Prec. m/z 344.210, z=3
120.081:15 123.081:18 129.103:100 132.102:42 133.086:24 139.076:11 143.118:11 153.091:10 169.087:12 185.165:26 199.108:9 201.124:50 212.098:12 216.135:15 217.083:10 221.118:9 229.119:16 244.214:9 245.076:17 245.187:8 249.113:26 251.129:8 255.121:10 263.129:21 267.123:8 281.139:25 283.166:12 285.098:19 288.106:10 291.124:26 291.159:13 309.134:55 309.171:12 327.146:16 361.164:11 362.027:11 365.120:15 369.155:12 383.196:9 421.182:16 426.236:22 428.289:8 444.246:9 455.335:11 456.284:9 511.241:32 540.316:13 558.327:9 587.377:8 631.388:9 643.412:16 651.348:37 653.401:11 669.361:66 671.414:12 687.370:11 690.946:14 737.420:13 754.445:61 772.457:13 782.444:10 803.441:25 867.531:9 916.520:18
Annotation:
- y1, 132.10
- a2, 201.12
- b2, 229.12
- y2, 245.19
- b4-H2O, 426.24
- b4, 444.25
- y5, 587.38
- a6, 643.41
- b6-H2O, 653.40
- b6, 671.41
Best candidate: VESKVKDIL, 0.90
Calculated monoisotopic mass: 1029.6070 Da
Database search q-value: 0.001
Protein's organism: Homo sapiens
Order not shown by the fragments: V1-E2, S3-K4, V5-K6

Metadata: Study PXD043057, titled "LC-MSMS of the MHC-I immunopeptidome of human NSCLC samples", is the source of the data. Organism(s): Homo sapiens. Frozen tumor tissue homogenized in CHAPS lysis buffer; MHC I complexes immunoprecipitated with W6/32 antibody beads, acid-eluted, peptides desalted on C18 stage tips; label-free nanoLC-MS/MS (C18, positive mode) on Q Exactive HF or Orbitrap Exploris 480. Sample conditions: material: lung tumor tissue; clinical group: non-small cell lung carcinoma; extract: MHC class I immunoprecipitation (W6/32), eluted peptides. Peptides analyzed as is, no protease digest.